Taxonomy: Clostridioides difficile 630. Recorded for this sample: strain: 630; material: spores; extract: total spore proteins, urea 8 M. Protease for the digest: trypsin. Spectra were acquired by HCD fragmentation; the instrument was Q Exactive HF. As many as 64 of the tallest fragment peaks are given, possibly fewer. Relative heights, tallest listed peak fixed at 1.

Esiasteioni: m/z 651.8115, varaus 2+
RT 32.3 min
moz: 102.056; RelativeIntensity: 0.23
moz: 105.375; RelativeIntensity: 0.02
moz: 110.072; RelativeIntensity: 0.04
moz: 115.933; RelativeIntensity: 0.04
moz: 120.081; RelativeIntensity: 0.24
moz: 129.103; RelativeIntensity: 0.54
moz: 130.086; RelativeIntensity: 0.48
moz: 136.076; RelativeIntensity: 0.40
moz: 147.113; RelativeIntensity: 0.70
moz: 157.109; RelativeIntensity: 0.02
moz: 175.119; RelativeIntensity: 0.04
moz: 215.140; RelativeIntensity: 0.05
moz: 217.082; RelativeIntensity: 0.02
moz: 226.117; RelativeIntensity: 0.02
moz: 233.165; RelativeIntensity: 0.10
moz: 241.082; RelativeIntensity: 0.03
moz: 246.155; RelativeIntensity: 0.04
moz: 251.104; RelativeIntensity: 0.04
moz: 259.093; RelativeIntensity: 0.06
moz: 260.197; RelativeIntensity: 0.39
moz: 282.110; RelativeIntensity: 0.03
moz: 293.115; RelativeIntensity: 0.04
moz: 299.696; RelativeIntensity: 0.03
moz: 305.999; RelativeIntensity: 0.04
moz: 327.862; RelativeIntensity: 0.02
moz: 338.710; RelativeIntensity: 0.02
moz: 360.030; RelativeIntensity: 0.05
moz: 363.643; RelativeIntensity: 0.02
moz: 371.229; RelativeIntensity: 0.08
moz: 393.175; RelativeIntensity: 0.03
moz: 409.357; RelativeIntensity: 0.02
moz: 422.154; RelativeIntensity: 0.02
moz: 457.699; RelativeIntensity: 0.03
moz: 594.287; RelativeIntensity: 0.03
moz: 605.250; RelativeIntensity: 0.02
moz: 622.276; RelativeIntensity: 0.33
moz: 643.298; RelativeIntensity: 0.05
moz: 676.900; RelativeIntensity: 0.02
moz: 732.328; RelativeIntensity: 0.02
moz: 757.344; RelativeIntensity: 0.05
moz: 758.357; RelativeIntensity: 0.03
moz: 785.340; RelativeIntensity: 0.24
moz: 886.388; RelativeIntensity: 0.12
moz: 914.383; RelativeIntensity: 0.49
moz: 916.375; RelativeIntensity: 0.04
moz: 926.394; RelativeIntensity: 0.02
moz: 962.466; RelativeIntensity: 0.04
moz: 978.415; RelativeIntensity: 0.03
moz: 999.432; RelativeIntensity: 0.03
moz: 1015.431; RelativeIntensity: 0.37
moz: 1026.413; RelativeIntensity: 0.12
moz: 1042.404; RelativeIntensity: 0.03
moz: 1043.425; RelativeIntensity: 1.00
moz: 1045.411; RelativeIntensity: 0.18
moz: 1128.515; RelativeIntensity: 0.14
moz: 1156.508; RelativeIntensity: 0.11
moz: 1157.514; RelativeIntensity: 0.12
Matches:
* RFSC(cam)AYEEIK: 99%
Formula: C57H87N15O18S
Precursor error: +0.8 ppm
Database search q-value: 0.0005
Protein match: Guanylate kinase (gmk, Q182S8)
Fragment assignments:
102.056  imm(E)
120.081  imm(F)
129.103  y1-H2O
130.086  y1-NH3
136.076  imm(Y)
147.113  y1
241.082  int. EE-H2O
259.093  int. EE
260.197  y2
293.115  int. YE
371.229  y3-H2O
393.175  b6^2+
422.154  int. YEE
457.699  b7^2+
605.250  b5-NH3
622.276  b5
643.298  precursor-NH3^2+
757.344  a6
785.340  b6
886.388  a7
914.383  b7
1015.431  a8
1043.425  b8
1128.515  a9
1156.508  b9
1157.514  b9 13C